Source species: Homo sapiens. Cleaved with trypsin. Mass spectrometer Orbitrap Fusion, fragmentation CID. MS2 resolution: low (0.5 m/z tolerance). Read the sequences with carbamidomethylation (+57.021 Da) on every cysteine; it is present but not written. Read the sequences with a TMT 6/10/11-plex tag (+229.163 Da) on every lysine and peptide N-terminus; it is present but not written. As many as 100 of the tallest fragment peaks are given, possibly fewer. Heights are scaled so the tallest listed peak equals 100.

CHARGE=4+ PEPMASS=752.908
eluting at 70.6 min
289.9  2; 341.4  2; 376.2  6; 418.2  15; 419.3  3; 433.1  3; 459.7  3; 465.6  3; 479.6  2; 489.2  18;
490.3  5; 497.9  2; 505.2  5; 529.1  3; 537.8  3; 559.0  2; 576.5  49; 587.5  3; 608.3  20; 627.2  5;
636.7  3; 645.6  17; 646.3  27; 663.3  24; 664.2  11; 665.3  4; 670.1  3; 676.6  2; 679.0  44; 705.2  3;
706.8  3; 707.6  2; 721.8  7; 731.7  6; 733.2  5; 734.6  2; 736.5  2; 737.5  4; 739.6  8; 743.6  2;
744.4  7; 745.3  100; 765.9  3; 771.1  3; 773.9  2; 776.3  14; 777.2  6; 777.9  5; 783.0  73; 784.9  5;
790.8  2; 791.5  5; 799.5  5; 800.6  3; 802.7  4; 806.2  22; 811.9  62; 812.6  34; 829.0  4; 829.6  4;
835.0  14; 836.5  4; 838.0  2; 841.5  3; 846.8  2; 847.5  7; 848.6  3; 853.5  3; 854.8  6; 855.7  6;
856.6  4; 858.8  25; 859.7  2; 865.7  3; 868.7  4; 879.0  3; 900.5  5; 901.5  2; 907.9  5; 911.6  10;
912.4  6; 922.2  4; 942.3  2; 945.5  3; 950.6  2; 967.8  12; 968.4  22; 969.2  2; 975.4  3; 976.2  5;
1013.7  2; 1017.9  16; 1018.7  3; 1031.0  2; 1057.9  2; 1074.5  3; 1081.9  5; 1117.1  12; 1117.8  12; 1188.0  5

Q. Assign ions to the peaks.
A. 418.2 (y3), 489.2 (y4), 576.5 (y5), 663.3 (y6), 776.3 (y7), 847.5 (y8), 911.6 (b12^2+), 968.4 (b13^2+), 1017.9 (b14^2+), 1117.1 (b16^2+), 646.3 (y6-17), 419.3 (y3 iso1), 490.3 (y4 iso1), 664.2 (y6 iso1), 777.2 (y7 iso1), 848.6 (y8 iso1)

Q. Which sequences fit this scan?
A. DESKPPFSYAQLIVQAISSAQDR, probability 0.99

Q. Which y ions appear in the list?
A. y3, y4, y5, y6, y7 and y8.

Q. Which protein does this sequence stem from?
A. Forkhead box protein K1 (FOXK1, P85037), residues 302 to 324.

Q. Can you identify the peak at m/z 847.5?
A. The peak at m/z 847.5 is assigned to y8, which represents the last 8 residues (AISSAQDR), charge 1+.

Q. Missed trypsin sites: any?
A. No, none.